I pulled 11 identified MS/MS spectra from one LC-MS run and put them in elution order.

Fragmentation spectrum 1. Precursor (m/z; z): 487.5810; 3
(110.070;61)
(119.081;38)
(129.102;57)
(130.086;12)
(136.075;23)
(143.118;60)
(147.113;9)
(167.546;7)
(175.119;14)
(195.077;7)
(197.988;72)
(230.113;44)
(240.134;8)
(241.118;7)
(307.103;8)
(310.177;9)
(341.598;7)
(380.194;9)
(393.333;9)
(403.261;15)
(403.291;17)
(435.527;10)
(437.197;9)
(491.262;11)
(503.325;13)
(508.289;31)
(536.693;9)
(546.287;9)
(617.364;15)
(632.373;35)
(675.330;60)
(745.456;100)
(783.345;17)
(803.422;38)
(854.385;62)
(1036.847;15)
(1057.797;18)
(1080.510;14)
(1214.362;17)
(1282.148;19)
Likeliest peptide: KEIHVAAQNC(+57.02)YK
Reliability: probable, 90%
Competing matches: none
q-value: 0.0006
Peak identities: {"854.39": "y7", "110.07": "H immonium", "129.10": "y1-H2O", "508.29": "b4", "136.08": "Y immonium", "783.35": "y6", "130.09": "y1-NH3", "491.26": "b4-NH3", "147.11": "y1", "310.18": "y2", "380.19": "int(EIH)", "240.13": "b2-H2O", "241.12": "b2-NH3"}

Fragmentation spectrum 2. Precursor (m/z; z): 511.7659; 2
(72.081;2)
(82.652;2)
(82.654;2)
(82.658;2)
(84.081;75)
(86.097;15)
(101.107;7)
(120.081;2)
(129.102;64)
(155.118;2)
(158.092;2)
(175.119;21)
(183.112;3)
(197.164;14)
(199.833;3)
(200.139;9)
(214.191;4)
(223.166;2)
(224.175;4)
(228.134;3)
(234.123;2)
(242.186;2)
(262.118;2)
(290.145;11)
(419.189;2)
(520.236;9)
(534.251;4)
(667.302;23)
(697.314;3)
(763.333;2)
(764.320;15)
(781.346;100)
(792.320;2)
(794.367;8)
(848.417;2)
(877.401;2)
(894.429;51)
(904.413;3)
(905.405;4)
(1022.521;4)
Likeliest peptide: KINFTEDR
Reliability: secure, 99%
Competing matches: none
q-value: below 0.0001
Source protein: Glucose-6-phosphate isomerase (G4VPH5)
Location: 81-88
Peak identities: {"781.35": "y6", "84.08": "K-NH3 immonium", "894.43": "y7", "667.30": "y5", "175.12": "y1", "86.10": "L/I immonium", "764.32": "y6-NH3", "290.15": "y2", "520.24": "y4", "200.14": "int(IN-CO)", "101.11": "a1", "1022.52": "precursor", "224.18": "b2-H2O", "214.19": "a2", "228.13": "int(IN)", "262.12": "int(NF)", "234.12": "int(NF-CO)", "120.08": "F immonium", "763.33": "y6-H2O", "242.19": "b2", "877.40": "y7-NH3", "158.09": "y1-NH3", "848.42": "b7", "419.19": "y3"}

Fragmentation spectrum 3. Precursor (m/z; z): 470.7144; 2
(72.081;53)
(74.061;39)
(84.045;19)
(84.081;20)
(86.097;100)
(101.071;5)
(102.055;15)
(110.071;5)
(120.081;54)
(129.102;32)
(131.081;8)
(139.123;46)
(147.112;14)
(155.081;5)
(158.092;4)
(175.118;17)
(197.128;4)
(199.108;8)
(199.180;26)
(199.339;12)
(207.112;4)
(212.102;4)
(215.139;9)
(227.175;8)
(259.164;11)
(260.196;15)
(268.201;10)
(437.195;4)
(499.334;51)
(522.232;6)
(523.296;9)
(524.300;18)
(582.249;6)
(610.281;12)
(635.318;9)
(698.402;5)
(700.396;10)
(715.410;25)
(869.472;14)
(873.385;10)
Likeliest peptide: SAM(+15.99)LSEMR
Reliability: probable, 90%
Competing matches: none
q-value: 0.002
Source protein: Putative alpha-actinin (G4VBW4)
Location: 423-430
Peak identities: {"86.10": "L/I immonium", "84.05": "E-H2O immonium", "175.12": "y1", "102.06": "E immonium", "635.32": "y5", "131.08": "a2", "522.23": "y4", "158.09": "y1-NH3"}

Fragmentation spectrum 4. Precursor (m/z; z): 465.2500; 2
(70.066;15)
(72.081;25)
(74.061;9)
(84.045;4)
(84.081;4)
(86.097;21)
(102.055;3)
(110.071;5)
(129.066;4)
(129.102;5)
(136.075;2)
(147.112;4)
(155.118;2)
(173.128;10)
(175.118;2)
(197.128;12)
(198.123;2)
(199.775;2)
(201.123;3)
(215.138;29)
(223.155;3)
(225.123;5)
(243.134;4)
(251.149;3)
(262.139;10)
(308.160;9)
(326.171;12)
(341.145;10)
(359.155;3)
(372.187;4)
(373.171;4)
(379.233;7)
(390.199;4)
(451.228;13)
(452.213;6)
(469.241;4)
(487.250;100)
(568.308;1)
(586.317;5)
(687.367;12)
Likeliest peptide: EITVPQDK
Reliability: secure, 99%
Competing matches: none
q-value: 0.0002
Source protein: Reticulon-like protein (A0A3Q0KD50)
Location: 94-101
Peak identities: {"487.25": "y4", "215.14": "a2", "72.08": "V immonium", "86.10": "L/I immonium", "70.07": "P immonium", "687.37": "y6", "197.13": "int(VP)", "326.17": "b3-H2O", "341.15": "int(PQD)", "173.13": "int(TV-CO)", "262.14": "y2", "74.06": "T immonium", "225.12": "b2-H2O", "586.32": "y5", "129.10": "y1-H2O", "373.17": "y3-NH3", "84.05": "E-H2O immonium", "469.24": "y4-H2O", "390.20": "y3", "84.08": "K-NH3 immonium", "243.13": "b2", "372.19": "y3-H2O", "147.11": "y1", "102.06": "a1", "201.12": "int(TV)", "568.31": "y5-H2O"}

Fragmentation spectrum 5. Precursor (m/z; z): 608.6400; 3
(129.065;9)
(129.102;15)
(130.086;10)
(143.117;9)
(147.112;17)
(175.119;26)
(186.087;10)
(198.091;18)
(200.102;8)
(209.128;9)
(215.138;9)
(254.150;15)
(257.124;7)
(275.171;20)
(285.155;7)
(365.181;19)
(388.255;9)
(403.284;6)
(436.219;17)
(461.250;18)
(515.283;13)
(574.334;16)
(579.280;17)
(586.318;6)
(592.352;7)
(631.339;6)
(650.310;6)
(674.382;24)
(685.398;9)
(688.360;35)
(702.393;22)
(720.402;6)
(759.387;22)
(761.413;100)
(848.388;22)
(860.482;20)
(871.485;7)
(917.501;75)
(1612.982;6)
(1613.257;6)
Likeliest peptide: EIVHIQAGQC(+57.02)GNQIGAK as its M+1 isotope
Reliability: probable, 90%
Competing matches: none
Peak identities: {"702.39": "b6-H2O", "275.17": "y3", "461.25": "b4-H2O", "147.11": "y1", "574.33": "b5-H2O", "129.10": "y1-H2O", "130.09": "y1-NH3", "388.26": "y4", "215.14": "a2", "720.40": "b6"}
Probably mixed in: VAQGVSGTIIDR [z=2] - y1 175.12, y6 674.38, y7 761.41, y8 860.48, y9 917.50

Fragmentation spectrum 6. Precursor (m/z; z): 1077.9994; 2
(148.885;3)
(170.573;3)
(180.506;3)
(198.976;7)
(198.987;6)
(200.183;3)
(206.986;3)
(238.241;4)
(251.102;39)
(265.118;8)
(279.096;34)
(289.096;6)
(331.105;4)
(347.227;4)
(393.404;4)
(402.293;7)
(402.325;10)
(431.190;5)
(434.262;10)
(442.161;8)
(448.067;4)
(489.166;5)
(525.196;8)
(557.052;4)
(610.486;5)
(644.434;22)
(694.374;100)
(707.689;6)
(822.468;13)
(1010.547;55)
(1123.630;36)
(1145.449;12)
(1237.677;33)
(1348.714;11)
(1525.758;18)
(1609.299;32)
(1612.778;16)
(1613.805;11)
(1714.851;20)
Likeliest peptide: DYYTSC(+57.02)QNLSTKPYSTVK
Reliability: secure, 99%
Competing matches: none
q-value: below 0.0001
Peak identities: {"694.37": "y6", "1010.55": "y9", "251.10": "a2", "1123.63": "y10", "279.10": "b2", "1237.68": "y11", "1525.76": "y13", "1612.78": "y14", "822.47": "y7", "1145.45": "b9", "1348.71": "y12-NH3", "434.26": "y4", "442.16": "b3", "525.20": "b4-H2O", "265.12": "int(YT)", "289.10": "int(C(+57.02)Q)", "347.23": "y3"}

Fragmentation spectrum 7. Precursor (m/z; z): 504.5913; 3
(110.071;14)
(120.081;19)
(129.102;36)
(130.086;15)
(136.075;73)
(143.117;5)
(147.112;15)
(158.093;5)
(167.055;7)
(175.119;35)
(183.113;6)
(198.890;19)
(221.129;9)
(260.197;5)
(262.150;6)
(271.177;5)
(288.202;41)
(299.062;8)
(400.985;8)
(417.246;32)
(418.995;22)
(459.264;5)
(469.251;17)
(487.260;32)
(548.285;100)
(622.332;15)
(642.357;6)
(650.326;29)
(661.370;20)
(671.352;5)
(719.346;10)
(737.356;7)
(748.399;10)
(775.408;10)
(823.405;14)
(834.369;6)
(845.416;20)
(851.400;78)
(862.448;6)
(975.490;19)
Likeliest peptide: RQTTYSNIMELR
Reliability: secure, 99%
Competing matches: none
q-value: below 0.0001
Peak identities: {"548.29": "y4", "851.40": "b7", "136.08": "Y immonium", "288.20": "y2", "175.12": "y1", "487.26": "b4", "417.25": "y3", "650.33": "b5", "845.42": "y7-NH3", "661.37": "y5", "469.25": "b4-H2O", "622.33": "a5", "823.41": "a7", "719.35": "b6-H2O", "775.41": "y6", "737.36": "b6", "834.37": "b7-NH3", "862.45": "y7", "271.18": "y2-NH3", "158.09": "y1-NH3", "459.26": "a4"}

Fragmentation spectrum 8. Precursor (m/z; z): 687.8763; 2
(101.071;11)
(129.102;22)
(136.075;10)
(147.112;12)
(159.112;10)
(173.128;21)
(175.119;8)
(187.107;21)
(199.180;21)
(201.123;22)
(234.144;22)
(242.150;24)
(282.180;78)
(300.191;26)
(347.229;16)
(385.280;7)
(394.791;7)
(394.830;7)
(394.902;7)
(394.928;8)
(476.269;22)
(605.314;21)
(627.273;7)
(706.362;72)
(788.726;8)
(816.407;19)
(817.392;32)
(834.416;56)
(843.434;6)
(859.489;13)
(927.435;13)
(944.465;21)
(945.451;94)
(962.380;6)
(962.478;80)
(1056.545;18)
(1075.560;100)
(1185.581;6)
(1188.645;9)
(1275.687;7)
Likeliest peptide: VSILQQTEELSK
Reliability: secure, 99%
Competing matches: none
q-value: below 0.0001
Source protein: Fragile X related 1, frx1 (G4VBN1)
Location: 265-276
Peak identities: {"1075.56": "y9", "945.45": "y8-NH3", "962.48": "y8", "282.18": "b3-H2O", "706.36": "y6", "834.42": "y7", "817.39": "y7-NH3", "300.19": "b3", "242.15": "int(LQ)", "476.27": "y4", "129.10": "y1-H2O", "234.14": "y2", "201.12": "int(SI)", "187.11": "b2", "944.47": "y8-H2O", "173.13": "int(SI-CO)", "605.31": "y5", "816.41": "y7-H2O", "347.23": "y3", "147.11": "y1", "101.07": "Q immonium", "159.11": "a2", "1188.65": "y10", "1275.69": "y11"}

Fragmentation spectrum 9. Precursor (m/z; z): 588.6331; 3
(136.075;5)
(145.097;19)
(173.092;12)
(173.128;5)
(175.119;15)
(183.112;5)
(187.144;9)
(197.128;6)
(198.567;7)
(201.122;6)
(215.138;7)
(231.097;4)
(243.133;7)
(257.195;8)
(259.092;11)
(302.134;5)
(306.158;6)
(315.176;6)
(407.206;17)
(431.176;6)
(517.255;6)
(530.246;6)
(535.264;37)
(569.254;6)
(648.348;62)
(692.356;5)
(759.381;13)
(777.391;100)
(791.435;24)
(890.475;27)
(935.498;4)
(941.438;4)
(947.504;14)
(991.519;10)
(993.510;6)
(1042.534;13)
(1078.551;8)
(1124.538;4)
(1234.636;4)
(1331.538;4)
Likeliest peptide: TAEEVGVSTIELQTMR
Reliability: secure, 99%
Competing matches: none
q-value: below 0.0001
Peak identities: {"777.39": "y6", "648.35": "y5", "535.26": "y4", "890.48": "y7", "145.10": "a2", "407.21": "y3", "175.12": "y1", "759.38": "y6-H2O", "173.09": "b2", "259.09": "int(EE)", "991.52": "y8", "187.14": "int(TI-CO)", "1078.55": "y9", "243.13": "int(IE)", "215.14": "int(TI)", "306.16": "y2", "569.25": "b6-H2O", "431.18": "b4", "530.25": "b5", "517.26": "y4-H2O", "197.13": "int(TI-H2O)", "302.13": "b3", "1234.64": "y11", "231.10": "int(EE-CO)"}

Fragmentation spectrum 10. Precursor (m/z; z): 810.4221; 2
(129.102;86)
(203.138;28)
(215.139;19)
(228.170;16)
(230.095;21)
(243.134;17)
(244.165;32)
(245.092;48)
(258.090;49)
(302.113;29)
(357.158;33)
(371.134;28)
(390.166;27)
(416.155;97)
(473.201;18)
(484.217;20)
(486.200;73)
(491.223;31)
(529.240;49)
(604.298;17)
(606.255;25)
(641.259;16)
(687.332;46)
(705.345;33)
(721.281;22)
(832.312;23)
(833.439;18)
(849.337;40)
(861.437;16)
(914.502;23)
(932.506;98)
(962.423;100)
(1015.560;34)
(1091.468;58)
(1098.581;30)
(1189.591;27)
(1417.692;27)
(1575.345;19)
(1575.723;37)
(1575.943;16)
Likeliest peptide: VKPEYTLTPC(+57.02)VELA
Reliability: probable, 90%
Competing matches: none
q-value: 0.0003
Source protein: Metallo-beta-lactamase domain-containing protein 1 (A0A5K4F0M2)
Location: 223-236
Peak identities: {"932.51": "b8", "203.14": "y2", "1189.59": "b10", "1417.69": "b12", "914.50": "b8-H2O", "228.17": "b2"}

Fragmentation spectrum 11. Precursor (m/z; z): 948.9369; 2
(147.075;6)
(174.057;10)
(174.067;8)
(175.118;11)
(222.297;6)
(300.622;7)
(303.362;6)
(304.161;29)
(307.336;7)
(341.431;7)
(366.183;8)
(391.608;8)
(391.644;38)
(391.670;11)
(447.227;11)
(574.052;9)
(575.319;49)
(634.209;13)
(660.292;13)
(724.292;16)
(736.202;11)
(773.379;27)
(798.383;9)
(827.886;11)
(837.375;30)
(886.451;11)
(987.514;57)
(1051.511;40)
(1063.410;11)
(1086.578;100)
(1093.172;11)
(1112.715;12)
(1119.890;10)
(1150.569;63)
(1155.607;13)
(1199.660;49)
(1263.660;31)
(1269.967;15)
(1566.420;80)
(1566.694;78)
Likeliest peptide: GESDNMIVTILSAM(+15.99)DER
Reliability: probable, 90%
Competing matches: none
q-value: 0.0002
Source protein: Eukaryotic translation initiation factor 5A (G4VDD2)
Location: 133-149
Peak identities: {"1086.58": "y10-CH4SO", "1150.57": "y10", "987.51": "y9-CH4SO", "1199.66": "y11-CH4SO", "1051.51": "y9", "1263.66": "y11", "837.38": "y7", "304.16": "y2", "773.38": "y7-CH4SO", "724.29": "y6", "660.29": "y6-CH4SO", "634.21": "b6", "175.12": "y1"}

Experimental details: Taxonomy: Schistosoma mansoni. Sample conditions: material: esophageal fragment of adult worm; time: adult, 45 days after mouse infection. Peptides were produced with trypsin as the protease. Source instrument: Q Exactive HF.